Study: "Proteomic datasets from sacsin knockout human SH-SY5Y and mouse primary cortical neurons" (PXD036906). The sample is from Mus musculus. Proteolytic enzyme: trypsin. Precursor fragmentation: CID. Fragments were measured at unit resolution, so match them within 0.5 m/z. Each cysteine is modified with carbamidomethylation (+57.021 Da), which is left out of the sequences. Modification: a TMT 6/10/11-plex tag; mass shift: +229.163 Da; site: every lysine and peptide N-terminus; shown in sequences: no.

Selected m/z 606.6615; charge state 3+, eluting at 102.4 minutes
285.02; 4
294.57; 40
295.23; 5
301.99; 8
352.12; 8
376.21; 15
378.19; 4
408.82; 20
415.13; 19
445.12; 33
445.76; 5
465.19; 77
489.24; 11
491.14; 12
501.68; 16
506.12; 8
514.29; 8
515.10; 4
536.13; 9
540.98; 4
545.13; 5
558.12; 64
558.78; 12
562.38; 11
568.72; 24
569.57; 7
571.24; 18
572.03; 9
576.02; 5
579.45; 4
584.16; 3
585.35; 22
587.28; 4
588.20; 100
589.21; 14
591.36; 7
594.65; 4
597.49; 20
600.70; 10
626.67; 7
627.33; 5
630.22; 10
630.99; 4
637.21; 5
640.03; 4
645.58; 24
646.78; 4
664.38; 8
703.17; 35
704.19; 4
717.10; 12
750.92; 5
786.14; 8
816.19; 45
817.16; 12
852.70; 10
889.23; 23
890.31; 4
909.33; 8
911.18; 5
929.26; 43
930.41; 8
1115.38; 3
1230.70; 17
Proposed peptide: SDADVVIWDPDK
Chance of being right: 0.99
Calculated monoisotopic mass: 1816.9613 Da
Precursor error: +0.8 ppm
From protein: Dihydropyrimidinase-related protein 1 (Crmp1, P97427)
Order not fixed by the main ion series: S1-V5
Fragment ions:
294.57  y3++
352.12  y4++
376.21  y1
408.82  b6++
445.12  y5++
465.19  b7++
491.14  y2
501.68  y6++
558.12  b8++
571.24  y3-NH3
588.20  y3
589.21  y3 M+1
664.38  b10++
703.17  y4
704.19  y4 M+1
717.10  b5
816.19  b6
817.16  b6 M+1
889.23  y5
890.31  y5 M+1
929.26  b7
930.41  b7 M+1
1115.38  b8